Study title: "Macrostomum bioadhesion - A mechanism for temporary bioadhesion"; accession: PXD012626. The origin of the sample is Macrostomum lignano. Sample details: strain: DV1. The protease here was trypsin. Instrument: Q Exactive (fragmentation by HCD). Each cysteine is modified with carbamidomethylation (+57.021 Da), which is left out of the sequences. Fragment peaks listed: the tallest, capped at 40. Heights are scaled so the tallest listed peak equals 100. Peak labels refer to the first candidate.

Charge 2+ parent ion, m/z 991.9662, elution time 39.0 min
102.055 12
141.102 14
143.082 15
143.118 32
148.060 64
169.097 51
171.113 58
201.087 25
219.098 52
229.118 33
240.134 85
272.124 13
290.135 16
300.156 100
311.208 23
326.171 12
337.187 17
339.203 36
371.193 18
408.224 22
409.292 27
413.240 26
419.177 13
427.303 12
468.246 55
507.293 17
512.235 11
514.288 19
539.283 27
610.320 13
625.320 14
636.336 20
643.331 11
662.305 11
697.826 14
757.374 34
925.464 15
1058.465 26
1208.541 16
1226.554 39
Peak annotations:
148.060 → y1
219.098 → y2
290.135 → y3
419.177 → y4
925.464 → y10
171.113 → b2
300.156 → b3
413.240 → b4
514.288 → b5
643.331 → b6
757.374 → b7
1058.465 → b10
1226.554 → b12
201.087 → y2-H2O
272.124 → y3-H2O
625.320 → b6-H2O
1208.541 → b12-H2O
143.118 → a2
141.102 → PA-CO internal
143.082 → AA internal
169.097 → PA internal
229.118 → VE internal
240.134 → APA internal
337.187 → PAPA internal
339.203 → PAAV internal
371.193 → AAVE internal
408.224 → PAPAA internal
468.246 → PAAVE internal
507.293 → PAPAAV internal
539.283 → PAAVEA internal
102.055 → E immonium
Possible identities:
* AVEITENGDEPAPAAVEAAE (50%)
* AVELTENGDEPAPAAVEAAE (50%)